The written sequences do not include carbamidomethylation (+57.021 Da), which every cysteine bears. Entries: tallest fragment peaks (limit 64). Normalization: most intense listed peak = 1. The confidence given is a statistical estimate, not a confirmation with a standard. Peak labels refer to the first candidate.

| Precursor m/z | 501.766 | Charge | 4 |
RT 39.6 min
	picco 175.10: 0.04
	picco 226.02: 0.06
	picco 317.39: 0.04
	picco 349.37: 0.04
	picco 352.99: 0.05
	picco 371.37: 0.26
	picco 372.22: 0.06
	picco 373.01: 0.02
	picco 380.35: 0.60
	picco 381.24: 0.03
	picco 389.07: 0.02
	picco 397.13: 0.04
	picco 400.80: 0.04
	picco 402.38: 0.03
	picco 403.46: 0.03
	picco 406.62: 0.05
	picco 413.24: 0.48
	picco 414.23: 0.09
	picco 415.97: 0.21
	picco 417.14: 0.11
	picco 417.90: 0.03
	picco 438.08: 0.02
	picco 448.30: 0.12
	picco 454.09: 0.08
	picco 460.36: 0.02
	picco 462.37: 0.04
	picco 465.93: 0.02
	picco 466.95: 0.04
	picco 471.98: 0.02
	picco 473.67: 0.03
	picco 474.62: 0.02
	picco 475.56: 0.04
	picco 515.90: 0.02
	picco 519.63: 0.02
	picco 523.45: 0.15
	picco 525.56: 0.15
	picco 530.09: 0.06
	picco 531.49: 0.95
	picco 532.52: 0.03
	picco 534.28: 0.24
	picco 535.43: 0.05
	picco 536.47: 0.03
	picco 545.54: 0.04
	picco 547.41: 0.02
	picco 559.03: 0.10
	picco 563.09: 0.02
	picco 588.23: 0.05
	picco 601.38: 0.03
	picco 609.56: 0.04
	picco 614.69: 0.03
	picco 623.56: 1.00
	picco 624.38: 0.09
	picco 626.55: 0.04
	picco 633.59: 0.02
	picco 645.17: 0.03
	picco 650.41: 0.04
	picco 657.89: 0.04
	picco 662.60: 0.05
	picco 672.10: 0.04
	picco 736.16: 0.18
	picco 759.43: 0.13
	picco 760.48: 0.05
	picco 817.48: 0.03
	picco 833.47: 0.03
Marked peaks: {"y(1) +R": 175.10, "y(3) +PV": 371.37, "y(4) +Y": 534.28, "y(6) +PQ": 759.43, "y(6)++": 380.35, "y(13)+++": 531.49, "b(3) +(fo)-RLD": 413.24, "b(8)++": 523.45, "b(9)++ +A": 559.03, "b(10)++ +E": 623.56, "b(10)+++": 415.97, "b(11)+++ +P": 448.30, "b(12)++ +Q": 736.16, "b(13)++ +Y": 817.48, "y(3) iso1": 372.22, "b(3) iso1": 414.23, "y(4) iso1": 535.43, "y(6) iso1": 760.48}
Likeliest peptide: (fo)-RLDERPIHAEPQYPVR
Probability correct: 0.85
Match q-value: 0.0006
Neutral mass: 2003.035 Da
Residues the ladder does not order: R1-D3, E4-H8, P14-V15

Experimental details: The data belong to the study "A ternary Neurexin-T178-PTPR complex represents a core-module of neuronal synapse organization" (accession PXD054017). The study's record names Mus musculus and Rattus norvegicus. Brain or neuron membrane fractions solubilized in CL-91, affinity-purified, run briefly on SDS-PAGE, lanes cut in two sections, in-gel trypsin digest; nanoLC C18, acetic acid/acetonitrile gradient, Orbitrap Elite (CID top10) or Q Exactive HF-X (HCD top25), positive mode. Experimental condition: material: brain membrane fraction; treatment: affinity purification with anti-RTN4R; method: Orbitrap Elite, CID top10. Protease for the digest: trypsin. MS2 resolution: low (0.5 m/z tolerance).